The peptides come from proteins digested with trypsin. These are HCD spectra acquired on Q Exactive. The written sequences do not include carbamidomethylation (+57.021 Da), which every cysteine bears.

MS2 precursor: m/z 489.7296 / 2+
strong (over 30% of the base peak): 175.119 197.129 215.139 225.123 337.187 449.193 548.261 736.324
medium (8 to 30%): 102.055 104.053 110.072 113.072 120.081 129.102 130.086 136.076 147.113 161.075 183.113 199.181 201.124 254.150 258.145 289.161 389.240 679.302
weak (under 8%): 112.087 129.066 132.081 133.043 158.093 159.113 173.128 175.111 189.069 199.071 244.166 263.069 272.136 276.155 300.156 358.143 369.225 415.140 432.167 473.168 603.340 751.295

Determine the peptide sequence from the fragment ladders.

The precursor ion at m/z 489.7296 carries charge 2+, so its neutral mass is 977.445 Da.

y ions read from the C-terminal end; the starting point is water plus a proton (19.018):
y1 175.119: +156.101 = R
y2 289.161: +114.042 = N
y3 449.193: +160.032 = C(+57.02)
y4 548.261: +99.068 = V
y5 679.302: +131.041 = M
y6 736.324: +57.022 = G
Taking the last y ion from MH+ leaves 242.13 = tentatively E + L/I, or K + N, order unknown

Together the steps give [242.13]GMVCNR, with each open stretch written as its mass.

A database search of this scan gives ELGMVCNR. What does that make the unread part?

EL accounts for the 242.13 gap (calc. 242.127).
Peptide mass: 977.442 Da (calculated).

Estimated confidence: 0.99
Ion assignments:
102.055,a1
104.053,immonium M
112.087,immonium R-17
133.043,immonium C(cam)
158.093,y1-17
161.075,internal GM-28
175.119,y1
189.069,internal GM
215.139,a2
225.123,b2-18
272.136,y2-17
289.161,y2
300.156,b3
432.167,y3-17
449.193,y3
548.261,y4
679.302,y5
736.324,y6